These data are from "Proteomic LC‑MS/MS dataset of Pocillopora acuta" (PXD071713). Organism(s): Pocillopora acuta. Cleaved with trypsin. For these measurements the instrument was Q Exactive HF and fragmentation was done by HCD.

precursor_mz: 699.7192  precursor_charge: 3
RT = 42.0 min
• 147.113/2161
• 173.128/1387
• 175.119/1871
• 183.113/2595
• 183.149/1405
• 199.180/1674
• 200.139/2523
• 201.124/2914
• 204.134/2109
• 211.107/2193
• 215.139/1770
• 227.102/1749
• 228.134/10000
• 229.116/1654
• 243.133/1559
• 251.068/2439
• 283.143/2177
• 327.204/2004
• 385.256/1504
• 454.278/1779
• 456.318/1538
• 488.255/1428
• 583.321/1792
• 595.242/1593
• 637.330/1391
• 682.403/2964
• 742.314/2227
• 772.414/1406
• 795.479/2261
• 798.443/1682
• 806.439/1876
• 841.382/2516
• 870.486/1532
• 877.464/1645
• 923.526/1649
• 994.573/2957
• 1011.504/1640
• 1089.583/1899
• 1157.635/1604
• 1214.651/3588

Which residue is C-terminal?
Lysine, written K.

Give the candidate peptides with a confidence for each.
LNVQVTDLGYAQIVEHLGK
Reliability: almost certain, 99%

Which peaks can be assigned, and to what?
y1 147.11 | int(VT-CO) 173.13 | int(VT-H2O) 183.11 | a2 200.14 | int(VT) 201.12 | y2 204.13 | b2-NH3 211.11 | b2 228.13 | b3 327.20 | y4 454.28 | y5 583.32 | y14++ 772.41 | y7 795.48 | y16-NH3++ 877.46 | y8 923.53 | y9 994.57 | y10 1157.64 | y11 1214.65

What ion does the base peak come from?
The peak at m/z 228.134 comes from b2, that is, the first 2 residues (LN), charge 1+.